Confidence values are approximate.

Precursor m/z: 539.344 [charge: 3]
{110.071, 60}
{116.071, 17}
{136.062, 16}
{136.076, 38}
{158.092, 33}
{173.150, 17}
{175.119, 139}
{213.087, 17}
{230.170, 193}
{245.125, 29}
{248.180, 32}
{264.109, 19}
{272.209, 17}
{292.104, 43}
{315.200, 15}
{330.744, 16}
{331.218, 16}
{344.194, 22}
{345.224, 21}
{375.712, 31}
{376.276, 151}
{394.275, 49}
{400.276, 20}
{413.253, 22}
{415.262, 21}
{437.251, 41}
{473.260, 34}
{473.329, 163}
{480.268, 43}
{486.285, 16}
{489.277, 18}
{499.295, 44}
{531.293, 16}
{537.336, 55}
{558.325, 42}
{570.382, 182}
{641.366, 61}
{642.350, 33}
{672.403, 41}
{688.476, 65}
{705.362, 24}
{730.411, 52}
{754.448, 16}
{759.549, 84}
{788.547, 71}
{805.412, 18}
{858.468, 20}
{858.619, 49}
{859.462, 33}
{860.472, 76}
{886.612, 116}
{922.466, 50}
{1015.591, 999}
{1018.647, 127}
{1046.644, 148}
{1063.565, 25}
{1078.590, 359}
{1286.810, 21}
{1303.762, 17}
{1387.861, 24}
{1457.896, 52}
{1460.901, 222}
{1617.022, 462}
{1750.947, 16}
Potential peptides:
* [TMT6plex]-TK[TMT6plex]VVC[Carbamidomethyl]PPK[TMT6plex] (99%)
Modified residues: a TMT 6/10/11-plex tag on the N-terminus, a TMT 6/10/11-plex tag on K2, carbamidomethylation on C5 and a TMT 6/10/11-plex tag on K8 | Intensity explained: 28% | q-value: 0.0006 | Source protein: Cation-independent mannose-6-phosphate receptor (IGF2R, P11717) | Organism: Homo sapiens | Observed mass: 1615.010 Da | Order taken from the database: none
Annotation: tag ion (230.17), b1 (331.22), y1 (376.28), b3^2+ (394.28), y2 (473.33), y3 (570.38), b2 (688.48), y4 (730.41), a3 (759.55), a4 (858.62), b4 (886.61), a5 (1018.65), b5 (1046.64)

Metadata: The sample was obtained from Homo sapiens. Recorded for this sample: material: esophageal biopsy; multiplexed: Barrett's esophagus, paired adjacent normal and non-Barrett's control biopsies. The enzyme used for digestion was trypsin. Instrument used: Q Exactive HF-X. Fragment m/z values are singly charged equivalents where a charge could be assigned, and as recorded otherwise.